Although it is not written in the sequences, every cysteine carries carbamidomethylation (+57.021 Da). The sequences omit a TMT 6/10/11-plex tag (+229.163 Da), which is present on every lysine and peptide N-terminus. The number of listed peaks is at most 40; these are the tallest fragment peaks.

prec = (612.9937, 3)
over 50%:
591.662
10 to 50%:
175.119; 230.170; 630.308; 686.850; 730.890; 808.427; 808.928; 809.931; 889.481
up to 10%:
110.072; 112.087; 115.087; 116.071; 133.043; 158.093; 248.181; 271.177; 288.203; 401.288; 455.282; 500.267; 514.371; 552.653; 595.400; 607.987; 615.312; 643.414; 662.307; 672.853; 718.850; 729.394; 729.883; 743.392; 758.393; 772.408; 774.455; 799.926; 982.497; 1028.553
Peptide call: M[Oxidation]AACLRDMEIILR - confident, 99%
Mods: oxidation on M1; Formula: C74[13C]4H138N21[15N]O22S3; Calculated monoisotopic mass: 1835.9623 Da; Precursor mass error: -1.6 ppm; Matched intensity: 59%; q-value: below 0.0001; Precursor neutral mass: 1835.959 Da
Assignments:
112.087 immonium R-NH3
133.043 immonium C(cam)
158.093 y1-NH3
175.119 y1
230.170 intact tag
271.177 y2-NH3
288.203 y2
401.288 y3
455.282 b3-CH4SO
514.371 y4
591.662 precursor-CH4SO+++
615.312 b4-CH4SO
643.414 y5
662.307 b9++
718.850 b10++
730.890 y12++
774.455 y6
889.481 y7
1028.553 y8-NH3

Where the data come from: The specimen is from Synechococcus elongatus PCC 7942 = FACHB-805. The sample: strain: PCC 7942; method: TMT labelling, nanoLC-MS/MS Q Exactive HF-X, HCD DDA; mixed conditions: uninduced, 2 h induced, 4 h induced degron system (3 replicates each). Digestion: trypsin.